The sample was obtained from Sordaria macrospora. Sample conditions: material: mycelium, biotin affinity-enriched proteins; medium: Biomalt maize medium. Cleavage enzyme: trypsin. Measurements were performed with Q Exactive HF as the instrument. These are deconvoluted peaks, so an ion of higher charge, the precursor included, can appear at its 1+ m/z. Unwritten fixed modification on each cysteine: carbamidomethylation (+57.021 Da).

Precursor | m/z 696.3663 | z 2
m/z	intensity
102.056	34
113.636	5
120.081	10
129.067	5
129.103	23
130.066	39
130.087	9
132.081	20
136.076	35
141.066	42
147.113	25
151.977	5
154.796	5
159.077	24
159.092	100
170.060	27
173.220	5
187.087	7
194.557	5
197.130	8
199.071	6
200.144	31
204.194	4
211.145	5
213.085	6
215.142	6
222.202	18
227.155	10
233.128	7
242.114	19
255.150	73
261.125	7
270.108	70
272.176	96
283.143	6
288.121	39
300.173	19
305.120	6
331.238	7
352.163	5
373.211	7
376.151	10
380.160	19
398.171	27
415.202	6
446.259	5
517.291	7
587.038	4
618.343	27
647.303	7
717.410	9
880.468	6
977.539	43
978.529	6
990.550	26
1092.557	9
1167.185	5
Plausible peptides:
1. WLDPYVTADALK | 0.99
Modifications: none; Molecular formula: C66H98N14O19; Intensity explained: 50%; Backbone bonds with an ion: 9 of 11; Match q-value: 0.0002; From protein: S-adenosylmethionine-dependent methyltransferase-like protein (SMACR_01917, A0A8S8ZDW9); Taxon: Sordaria macrospora; Observed mass: 1390.718 Da; Stretches of unproven order: W1-L2, A10-L11
Matched peaks: y1 147.113, y3 331.238, y4 446.259, y5 517.291, y6 618.343, y7 717.410, y8 880.468, y9 977.539, y10 1092.557, b2 300.173, b3 415.202, y1-H2O 129.103, y1-NH3 130.087, a2 272.176, internal TAD-H2O 270.108, internal TAD 288.121, internal DPY 376.151, internal PYVTAD 647.303, Y immonium 136.076, W immonium 159.092